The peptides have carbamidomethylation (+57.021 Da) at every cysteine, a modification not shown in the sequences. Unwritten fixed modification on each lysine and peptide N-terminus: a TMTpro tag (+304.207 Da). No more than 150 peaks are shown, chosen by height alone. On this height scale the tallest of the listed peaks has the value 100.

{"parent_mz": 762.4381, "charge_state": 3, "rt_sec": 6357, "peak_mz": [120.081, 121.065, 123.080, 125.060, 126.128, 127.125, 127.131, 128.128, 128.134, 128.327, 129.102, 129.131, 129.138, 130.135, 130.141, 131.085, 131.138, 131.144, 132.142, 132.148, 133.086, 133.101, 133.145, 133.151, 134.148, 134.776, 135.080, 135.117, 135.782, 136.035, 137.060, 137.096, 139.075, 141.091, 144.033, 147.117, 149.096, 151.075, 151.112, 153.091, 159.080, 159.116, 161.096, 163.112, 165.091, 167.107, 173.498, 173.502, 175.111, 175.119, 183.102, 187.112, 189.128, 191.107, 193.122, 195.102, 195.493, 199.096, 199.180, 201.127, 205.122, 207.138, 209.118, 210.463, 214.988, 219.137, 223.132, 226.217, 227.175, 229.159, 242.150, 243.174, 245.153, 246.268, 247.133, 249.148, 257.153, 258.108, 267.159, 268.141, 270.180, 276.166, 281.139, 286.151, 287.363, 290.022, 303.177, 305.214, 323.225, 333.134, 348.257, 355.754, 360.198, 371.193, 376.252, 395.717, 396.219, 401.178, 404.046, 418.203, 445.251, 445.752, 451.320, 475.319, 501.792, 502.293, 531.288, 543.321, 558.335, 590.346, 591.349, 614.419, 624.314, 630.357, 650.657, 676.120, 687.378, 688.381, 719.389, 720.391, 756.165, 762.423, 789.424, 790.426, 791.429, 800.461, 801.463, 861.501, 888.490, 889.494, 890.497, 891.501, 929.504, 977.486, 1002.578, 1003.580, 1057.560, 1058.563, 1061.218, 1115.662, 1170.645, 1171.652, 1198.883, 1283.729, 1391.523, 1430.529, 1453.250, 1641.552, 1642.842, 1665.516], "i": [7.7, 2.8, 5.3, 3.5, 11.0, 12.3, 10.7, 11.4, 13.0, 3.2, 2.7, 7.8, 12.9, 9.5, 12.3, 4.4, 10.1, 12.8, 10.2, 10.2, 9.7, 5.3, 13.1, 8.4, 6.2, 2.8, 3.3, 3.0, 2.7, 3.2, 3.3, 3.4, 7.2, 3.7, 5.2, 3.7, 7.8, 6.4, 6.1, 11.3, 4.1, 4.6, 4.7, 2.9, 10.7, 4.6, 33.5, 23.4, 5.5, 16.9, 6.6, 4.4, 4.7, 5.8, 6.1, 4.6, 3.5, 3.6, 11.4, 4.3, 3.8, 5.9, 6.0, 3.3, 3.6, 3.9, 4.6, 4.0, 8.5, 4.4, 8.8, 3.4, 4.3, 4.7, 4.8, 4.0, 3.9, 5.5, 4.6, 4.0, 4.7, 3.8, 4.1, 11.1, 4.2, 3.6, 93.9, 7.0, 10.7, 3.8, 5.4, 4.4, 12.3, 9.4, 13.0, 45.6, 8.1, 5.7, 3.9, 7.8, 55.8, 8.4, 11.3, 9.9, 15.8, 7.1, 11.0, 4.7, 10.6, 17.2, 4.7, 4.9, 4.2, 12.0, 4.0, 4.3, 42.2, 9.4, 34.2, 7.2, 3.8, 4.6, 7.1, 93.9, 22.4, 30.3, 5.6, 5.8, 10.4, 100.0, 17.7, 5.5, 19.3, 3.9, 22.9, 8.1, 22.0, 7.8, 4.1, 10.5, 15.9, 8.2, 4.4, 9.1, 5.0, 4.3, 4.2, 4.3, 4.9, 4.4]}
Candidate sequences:
1. AVDEAVILLQEIGVLDQR [99%]
Chemical formula: C95[13C]7H174N24[15N]2O32
Bonds covered: 17 of 17
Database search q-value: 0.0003
Protein: ATP-dependent RNA helicase DHX30 (Dhx30, Q5BJS0)
Position in protein: 847-864
Residues the ladder does not order: none
Identified fragments:
126.128,reporter ion
127.125,reporter ion
127.131,reporter ion
128.128,reporter ion
128.134,reporter ion
129.131,reporter ion
129.138,reporter ion
130.135,reporter ion
130.141,reporter ion
131.138,reporter ion
131.144,reporter ion
132.142,reporter ion
132.148,reporter ion
133.145,reporter ion
133.151,reporter ion
134.148,reporter ion
175.119,y1
199.180,internal-IL-CO
227.175,internal-IL
242.150,internal-LQ
258.108,internal-QE
270.180,internal-IGV
286.151,y2-NH3
303.177,y2
305.214,whole tag
348.257,a1
371.193,internal-LQE
376.252,b1
401.178,y3-NH3
418.203,y3
475.319,b2
531.288,y4
590.346,b3
591.349,b3 iso1
630.357,y5
687.378,y6
688.381,y6 iso1
719.389,b4
720.391,b4 iso1
790.426,b5
791.429,b5 iso1
800.461,y7
801.463,y7 iso1
861.501,a6
889.494,b6
890.497,b6 iso1
891.501,b6 iso2
929.504,y8
1002.578,b7
1003.580,b7 iso1
1057.560,y9
1058.563,y9 iso1
1115.662,b8
1170.645,y10
1171.652,y10 iso1
1283.729,y11

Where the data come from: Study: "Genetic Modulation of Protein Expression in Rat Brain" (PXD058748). Origin (species): Rattus norvegicus. Conditions of this sample: material: whole brain. The peptides come from proteins digested with trypsin. Instrument: Orbitrap Fusion; fragmentation: HCD.